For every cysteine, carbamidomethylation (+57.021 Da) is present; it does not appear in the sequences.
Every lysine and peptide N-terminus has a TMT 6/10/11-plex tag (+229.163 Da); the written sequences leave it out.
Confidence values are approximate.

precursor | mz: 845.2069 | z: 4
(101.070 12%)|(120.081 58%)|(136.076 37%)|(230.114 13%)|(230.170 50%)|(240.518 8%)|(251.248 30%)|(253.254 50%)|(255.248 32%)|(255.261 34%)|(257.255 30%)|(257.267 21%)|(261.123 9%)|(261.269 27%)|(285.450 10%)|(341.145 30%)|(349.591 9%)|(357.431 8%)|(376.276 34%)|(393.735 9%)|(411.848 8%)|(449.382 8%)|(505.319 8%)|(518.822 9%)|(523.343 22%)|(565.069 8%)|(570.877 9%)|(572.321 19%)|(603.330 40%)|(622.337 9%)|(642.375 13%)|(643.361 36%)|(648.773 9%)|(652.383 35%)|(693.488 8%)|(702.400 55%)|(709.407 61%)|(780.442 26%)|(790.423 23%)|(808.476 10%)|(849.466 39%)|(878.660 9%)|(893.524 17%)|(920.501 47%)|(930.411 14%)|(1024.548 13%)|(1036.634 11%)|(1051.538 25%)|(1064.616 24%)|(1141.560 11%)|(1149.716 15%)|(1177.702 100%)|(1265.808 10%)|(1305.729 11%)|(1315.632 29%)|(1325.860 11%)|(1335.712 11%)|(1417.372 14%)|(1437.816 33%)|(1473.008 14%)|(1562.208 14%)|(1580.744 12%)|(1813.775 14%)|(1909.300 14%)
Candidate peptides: {"KGSFWIPYPDQYAASALDTVGFEK": 0.90}
Mods: only the fixed ones; Molecular formula: C151[13C]12H240N31[15N]3O43; Matched intensity: 40%; Neutral mass: 3376.798 Da
Ions assigned: Q immonium (101.070) | F immonium (120.081) | Y immonium (136.076) | int AAS (230.114) | whole tag (230.170) | int PDQ (341.145) | y1 (376.276) | y2 (505.319) | y3 (652.383) | y4 (709.407) | y5 (808.476) | y7 (1024.548) | a5 (1036.634) | b5 (1064.616) | a6 (1149.716) | b6 (1177.702) | y21-NH3++ (1315.632) | b8 (1437.816)
Another precursor seems to contribute: ATSNVFAMFDQAQIQEFK [z=3] - y2 (523.343) | b4 (603.330) | b5 (702.400) | y4 (780.442) | b6 (849.466) | y5 (893.524) | b7 (920.501) | b8 (1051.538) | y9 (1335.712)

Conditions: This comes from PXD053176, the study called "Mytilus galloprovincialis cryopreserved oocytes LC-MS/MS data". The material is from Mytilus galloprovincialis. Experimental condition: material: oocytes; multiplexed conditions: seawater control, DMSO 1.5 M, ethylene glycol 1.5 M, each cryoprotectant with flash freezing or monitored slow freezing; fraction: 7. For digestion, trypsin was used. Tandem mass spectra were obtained on LTQ Orbitrap Elite.